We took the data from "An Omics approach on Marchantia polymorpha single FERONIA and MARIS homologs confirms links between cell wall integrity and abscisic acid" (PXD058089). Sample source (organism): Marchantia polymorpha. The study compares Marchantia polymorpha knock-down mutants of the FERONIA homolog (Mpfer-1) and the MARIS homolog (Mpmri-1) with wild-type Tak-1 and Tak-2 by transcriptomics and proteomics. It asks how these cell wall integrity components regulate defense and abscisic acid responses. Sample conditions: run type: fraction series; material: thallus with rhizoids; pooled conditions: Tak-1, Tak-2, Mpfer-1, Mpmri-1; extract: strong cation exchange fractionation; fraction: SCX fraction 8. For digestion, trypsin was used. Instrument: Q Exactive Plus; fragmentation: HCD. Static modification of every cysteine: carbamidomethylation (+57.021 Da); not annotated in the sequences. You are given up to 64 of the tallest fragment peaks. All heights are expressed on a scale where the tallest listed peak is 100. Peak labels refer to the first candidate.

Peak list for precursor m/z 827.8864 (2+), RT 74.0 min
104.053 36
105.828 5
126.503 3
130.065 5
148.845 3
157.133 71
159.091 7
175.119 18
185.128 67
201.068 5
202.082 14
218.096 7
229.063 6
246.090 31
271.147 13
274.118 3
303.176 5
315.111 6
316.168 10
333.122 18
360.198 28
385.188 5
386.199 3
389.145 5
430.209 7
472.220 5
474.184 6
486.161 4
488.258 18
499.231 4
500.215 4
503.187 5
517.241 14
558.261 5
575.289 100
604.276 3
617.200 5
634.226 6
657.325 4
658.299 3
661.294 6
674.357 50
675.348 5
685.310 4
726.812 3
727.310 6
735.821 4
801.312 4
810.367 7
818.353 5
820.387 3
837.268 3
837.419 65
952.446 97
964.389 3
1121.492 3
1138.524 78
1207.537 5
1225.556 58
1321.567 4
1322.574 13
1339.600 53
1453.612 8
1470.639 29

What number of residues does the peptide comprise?
Peptide length = 14 residues.

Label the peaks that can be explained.
175.12 [y1 +R] | 303.18 [y2 +Q] | 360.20 [y3 +G] | 488.26 [y4 +Q] | 575.29 [y5 +S] | 674.36 [y6 +V] | 837.42 [y7 +Y] | 952.45 [y8 +D] | 1138.52 [y9 +W] | 1225.56 [y10 +S] | 1339.60 [y11 +N] | 1470.64 [y12 +M] | 735.82 [y12^2] | 185.13 [b2 +AI] | 316.17 [b3 +M] | 430.21 [b4 +N] | 517.24 [b5 +S] | 818.35 [b7 +WD] | 558.26 [y5-17] | 657.33 [y6-17] | 820.39 [y7-17] | 1121.49 [y9-17] | 1207.54 [y10-18] | 604.28 [y10-18^2] | 1322.57 [y11-17] | 661.29 [y11-18^2] | 1453.61 [y12-17] | 726.81 [y12-18^2] | 727.31 [y12-17^2] | 499.23 [b5-18] | 500.22 [b5-17] | 685.31 [b6-18] | 964.39 [b8-17] | 157.13 [a2] | 202.08 [internal NS] | 218.10 [internal MN-28] | 246.09 [internal MN] | 274.12 [internal SW] | 315.11 [internal MNS-18] | 333.12 [internal MNS] | 389.15 [internal SWD] | 503.19 [internal NSWD] | 104.05 [imm(M)] | 159.09 [imm(W)]

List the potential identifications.
* AIMNSWDYVSQGQR	0.99

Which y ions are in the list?
y1, y2, y3, y4, y5, y6, y7, y8, y9, y10, y11 and y12.

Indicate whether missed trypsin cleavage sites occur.
None present.